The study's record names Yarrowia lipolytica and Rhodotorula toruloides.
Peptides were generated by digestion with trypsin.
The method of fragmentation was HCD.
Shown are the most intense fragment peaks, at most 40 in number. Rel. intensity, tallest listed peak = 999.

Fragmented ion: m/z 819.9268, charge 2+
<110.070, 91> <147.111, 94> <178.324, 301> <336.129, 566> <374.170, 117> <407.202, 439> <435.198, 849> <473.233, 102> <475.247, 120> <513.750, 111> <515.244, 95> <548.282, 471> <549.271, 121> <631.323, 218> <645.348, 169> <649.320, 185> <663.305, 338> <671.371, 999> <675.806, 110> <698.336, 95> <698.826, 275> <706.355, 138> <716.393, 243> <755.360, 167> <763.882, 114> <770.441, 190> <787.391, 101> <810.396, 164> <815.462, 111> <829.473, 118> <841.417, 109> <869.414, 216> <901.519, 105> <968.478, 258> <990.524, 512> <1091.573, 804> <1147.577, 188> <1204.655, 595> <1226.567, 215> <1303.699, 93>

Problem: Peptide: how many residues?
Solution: 16 residues in total.

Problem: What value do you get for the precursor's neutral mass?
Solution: In daltons, 1637.839, from (m/z − 1.00728) × 2.

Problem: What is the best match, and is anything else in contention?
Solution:
- [-17.0265]-QSHVLTGYVPGADALK, almost certain, 99%

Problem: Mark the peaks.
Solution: {"y1": 147.111, "y7": 671.371, "y8": 770.441, "y10": 990.524, "y11": 1091.573, "y12": 1204.655, "b3": 336.129, "b4": 435.198, "b5": 548.282, "b7": 706.355, "b8": 869.414, "b9": 968.478, "b6-H2O": 631.323, "a4": 407.202, "a8": 841.417, "Imm-H": 110.070}

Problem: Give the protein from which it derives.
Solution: pyridoxal kinase (FGENESH: predicted gene_6.61, A0A0K3CED8, Rhodotorula toruloides), residues 82 to 97; it is shared, with other genes numbering 2.

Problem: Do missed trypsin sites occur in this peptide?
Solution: None were missed.

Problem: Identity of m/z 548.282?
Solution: The annotation at m/z 548.282 is b5, which stands for the first 5 residues (QSHVL), charge 1+.

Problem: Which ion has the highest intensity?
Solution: m/z 671.371 is y7: the last 7 residues (PGADALK), charge 1+.